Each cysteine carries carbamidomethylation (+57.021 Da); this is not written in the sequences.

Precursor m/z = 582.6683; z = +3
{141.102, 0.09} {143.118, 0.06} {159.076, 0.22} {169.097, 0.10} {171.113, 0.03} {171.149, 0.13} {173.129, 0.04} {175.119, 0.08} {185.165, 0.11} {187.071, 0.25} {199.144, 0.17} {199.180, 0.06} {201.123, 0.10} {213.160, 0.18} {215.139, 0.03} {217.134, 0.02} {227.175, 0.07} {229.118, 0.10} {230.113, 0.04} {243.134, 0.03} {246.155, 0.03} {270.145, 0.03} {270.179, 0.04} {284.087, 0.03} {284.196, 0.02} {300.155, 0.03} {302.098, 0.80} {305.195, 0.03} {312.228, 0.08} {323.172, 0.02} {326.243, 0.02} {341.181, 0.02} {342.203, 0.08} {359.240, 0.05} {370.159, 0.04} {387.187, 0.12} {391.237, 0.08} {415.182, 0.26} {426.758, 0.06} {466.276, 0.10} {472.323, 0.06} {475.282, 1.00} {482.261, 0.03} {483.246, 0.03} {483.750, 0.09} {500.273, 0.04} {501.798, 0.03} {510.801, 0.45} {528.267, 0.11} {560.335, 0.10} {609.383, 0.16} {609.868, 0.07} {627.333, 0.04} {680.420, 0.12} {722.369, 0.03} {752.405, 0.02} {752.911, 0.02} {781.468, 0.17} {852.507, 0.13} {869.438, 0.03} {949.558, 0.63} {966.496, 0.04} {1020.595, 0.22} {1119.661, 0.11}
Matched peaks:
  475.28 y(9)(2+)
  302.10 b(3)
  949.56 y(9)
  510.80 y(10)(2+)
  415.18 b(4)
  187.07 b(2)
  159.08 a(2)
  1020.60 y(10)
  213.16 internal LV
  199.14 internal VV
  781.47 y(7)
  609.38 y(5)
  852.51 y(8)
  171.15 internal VV-CO
  680.42 y(6)
  387.19 a(4)
  185.17 internal LV-CO
  1119.66 y(11)
  528.27 b(5)
  169.10 internal AP
  466.28 y(9)-H2O(2+)
  201.12 internal DL-CO
  560.34 y(11)(2+)
  229.12 internal DL
  141.10 internal AP-CO
  391.24 y(7)(2+)
  312.23 internal LVV
  175.12 y(1)
  342.20 internal DLL
  609.87 y(12)(2+)
  227.18 internal LL
  426.76 y(8)(2+)
  472.32 y(4)
  199.18 internal LL-CO
  143.12 internal VA-CO
  359.24 y(3)
  500.27 a(5)
  270.18 internal VVA
  627.33 b(6)
  171.11 internal VA
  501.80 y(10)-H2O(2+)
  300.16 internal ADL
  270.15 internal PAT
  284.09 b(3)-H2O
  246.16 y(2)
  305.20 y(5)(2+)
  341.18 internal APAT
  326.24 internal LLV
Best candidate: DADLLVVAPATAHILAR (prob. 0.99)
PTMs: none; Formula: C78H132N22O23; Theoretical neutral mass: 1744.9836 Da; Intensity explained: 93%; Bond coverage: 15 of 16; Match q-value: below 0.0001; Order not shown by the fragments: D1-A2

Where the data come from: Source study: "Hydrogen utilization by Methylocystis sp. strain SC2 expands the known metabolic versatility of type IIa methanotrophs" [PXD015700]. The sample comes from Methylocystis hydrogenophila. Sample conditions: strain: SC2; material: cells. Digestion enzyme: trypsin. Data were collected on Q Exactive.